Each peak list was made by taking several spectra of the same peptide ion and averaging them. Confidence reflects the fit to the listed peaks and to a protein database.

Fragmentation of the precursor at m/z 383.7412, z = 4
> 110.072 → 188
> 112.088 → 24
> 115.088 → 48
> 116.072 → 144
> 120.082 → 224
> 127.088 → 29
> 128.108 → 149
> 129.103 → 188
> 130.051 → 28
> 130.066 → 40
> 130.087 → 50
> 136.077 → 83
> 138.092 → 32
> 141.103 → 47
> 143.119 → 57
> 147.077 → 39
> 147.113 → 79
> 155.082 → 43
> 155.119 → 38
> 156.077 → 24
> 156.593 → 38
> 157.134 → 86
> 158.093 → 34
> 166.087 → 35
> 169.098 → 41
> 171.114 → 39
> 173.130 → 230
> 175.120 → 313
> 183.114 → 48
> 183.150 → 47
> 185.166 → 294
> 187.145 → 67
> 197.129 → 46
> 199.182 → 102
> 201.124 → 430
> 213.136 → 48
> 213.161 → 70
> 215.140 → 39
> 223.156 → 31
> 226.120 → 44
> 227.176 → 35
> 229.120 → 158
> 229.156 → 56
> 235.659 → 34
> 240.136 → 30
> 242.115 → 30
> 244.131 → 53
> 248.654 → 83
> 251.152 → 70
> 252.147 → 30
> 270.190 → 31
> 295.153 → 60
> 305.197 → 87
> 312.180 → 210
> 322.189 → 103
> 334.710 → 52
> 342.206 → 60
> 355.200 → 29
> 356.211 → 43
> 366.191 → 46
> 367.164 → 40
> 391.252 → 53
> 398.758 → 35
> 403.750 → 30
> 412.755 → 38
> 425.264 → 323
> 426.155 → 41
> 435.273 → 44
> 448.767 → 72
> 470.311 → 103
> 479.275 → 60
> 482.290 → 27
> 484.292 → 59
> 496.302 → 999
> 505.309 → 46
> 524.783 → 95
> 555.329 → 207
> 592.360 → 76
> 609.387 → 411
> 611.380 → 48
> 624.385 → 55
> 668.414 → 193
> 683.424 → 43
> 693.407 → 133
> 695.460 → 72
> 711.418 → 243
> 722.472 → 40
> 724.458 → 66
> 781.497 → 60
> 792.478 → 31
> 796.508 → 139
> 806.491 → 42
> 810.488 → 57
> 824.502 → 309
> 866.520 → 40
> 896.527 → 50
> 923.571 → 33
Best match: VTLRVPGSLIALHR 0.99
Formula: C69H122N22O17; Monoisotopic mass: 1530.9358 Da; Share of listed intensity explained: 51%; Protein match: 3-demethoxyubiquinol 3-hydroxylase (ubiF, P75728); Protein positions: 128-141; Organism: Escherichia coli; Order not fixed by the main ion series: V1-T2, L3-R4, G7-S8
Annotated peaks:
ion	m/z
immonium H	110.07
immonium R-NH3	112.09
int(PG-CO)	127.09
int(PG)	155.08
y2++	156.59
y1-NH3+	158.09
a2+	173.13
y1+	175.12
b2-H2O+	183.11
int(TL-CO)	187.15
int(VP)	197.13
int(LI-CO)	199.18
b2+	201.12
y3++	213.14
int(TL)	215.14
int(LH-CO)	223.16
int(LI)	227.18
b4++	235.66
int(PGS)	242.12
y4++	248.65
int(LH)	251.15
int(LR)	270.19
y2-NH3+	295.15
y5++	305.20
y2+	312.18
int(ALH)	322.19
int(PGSL)	355.20
y3+	425.26
int(IALH)	435.27
b4+	470.31
y4-NH3+	479.28
y9++	482.29
y4+	496.30
y5-NH3+	592.36
y5+	609.39
y6+	722.47
b8-H2O+	792.48
b8+	810.49
y8+	866.52
b9+	923.57

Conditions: The sample was obtained from Escherichia coli. Ion dissociation was performed by HCD.